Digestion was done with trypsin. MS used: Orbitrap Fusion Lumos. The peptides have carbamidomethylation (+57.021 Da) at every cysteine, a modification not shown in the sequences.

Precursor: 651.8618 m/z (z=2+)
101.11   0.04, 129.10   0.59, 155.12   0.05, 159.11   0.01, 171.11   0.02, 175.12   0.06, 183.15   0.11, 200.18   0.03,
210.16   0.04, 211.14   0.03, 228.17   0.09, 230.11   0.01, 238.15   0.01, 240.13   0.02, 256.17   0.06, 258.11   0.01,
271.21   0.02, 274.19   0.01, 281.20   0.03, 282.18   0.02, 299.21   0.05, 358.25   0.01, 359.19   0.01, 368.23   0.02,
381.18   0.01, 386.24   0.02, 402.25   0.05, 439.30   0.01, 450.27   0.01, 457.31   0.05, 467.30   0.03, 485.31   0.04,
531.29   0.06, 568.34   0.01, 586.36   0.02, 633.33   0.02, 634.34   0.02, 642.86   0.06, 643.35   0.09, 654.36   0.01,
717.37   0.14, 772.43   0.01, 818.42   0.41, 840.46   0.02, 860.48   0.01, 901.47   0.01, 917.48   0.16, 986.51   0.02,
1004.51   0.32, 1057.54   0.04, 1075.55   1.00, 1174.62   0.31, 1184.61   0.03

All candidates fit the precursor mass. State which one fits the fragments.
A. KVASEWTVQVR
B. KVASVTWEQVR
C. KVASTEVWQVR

Option: B; peptide: KVASVTWEQVR. Tally of matched b and y ions: 11 for A, 17 for B and 11 for C.

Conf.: near certain, 99%
Peak annotations: y1 (175.12), y2 (274.19), y3 (402.25), y4 (531.29), y5 (717.37), y6 (818.42), y7 (917.48), y8 (1004.51), y9 (1075.55), y10 (1174.62), b2 (228.17), b3 (299.21), b4 (386.24), b5 (485.31), b6 (586.36), b7 (772.43), b8 (901.47), y8-H2O (986.51), y9-H2O (1057.54), b2-H2O (210.16), b2-NH3 (211.14), b3-H2O (281.20), b3-NH3 (282.18), b4-H2O (368.23), b5-H2O (467.30), b6-H2O (568.34), a1 (101.11), a2 (200.18), a3 (271.21), a4 (358.25), a5 (457.31), precursor-H2O++ (642.86), precursor-NH3++ (643.35), int. VA (171.11), int. EQ-CO (230.11), int. EQ (258.11), int. ASVT (359.19)